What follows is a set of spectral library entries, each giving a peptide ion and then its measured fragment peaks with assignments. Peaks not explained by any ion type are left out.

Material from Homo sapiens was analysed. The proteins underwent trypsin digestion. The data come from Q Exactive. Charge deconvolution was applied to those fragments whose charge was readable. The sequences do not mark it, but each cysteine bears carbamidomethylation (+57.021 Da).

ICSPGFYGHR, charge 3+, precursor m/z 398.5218
86.097 865 immonium L/I
110.071 119 immonium H
120.081 999 immonium F
133.043 83 immonium C(cam)
136.075 325 immonium Y
155.081 84 int PG
157.097 228 int SP-CO
175.119 136 y(1)
185.092 87 int SP
220.075 107 int CS-CO
242.113 52 int SPG
246.124 92 a(2)
248.070 43 int CS
274.122 66 b(2)
302.149 61 int PGF
369.198 166 y(3)
532.262 148 y(4)
679.329 33 y(5)
736.353 163 y(6)
833.404 331 y(7)
Posterior probability: 0.99

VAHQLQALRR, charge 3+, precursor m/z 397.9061
84.045 65 immonium Q-NH3
86.097 94 immonium L/I
101.071 50 immonium Q
110.071 414 immonium H
112.087 42 immonium R-NH3
143.118 141 a(2)
171.113 55 b(2)
175.119 161 y(1)
181.109 36 int AH-CO
209.103 124 int AH
266.125 41 int HQ
308.171 25 b(3)
337.161 19 int AHQ
427.275 20 y(3)-NH3
498.316 18 y(4)-NH3
538.307 18 y(9)-NH3 2+
739.453 18 y(6)-NH3
756.484 103 y(6)
867.521 80 y(7)-NH3
884.541 528 y(7)
1004.573 44 y(8)-NH3
1021.600 999 y(8)
1092.638 450 y(9)
Posterior probability: 0.98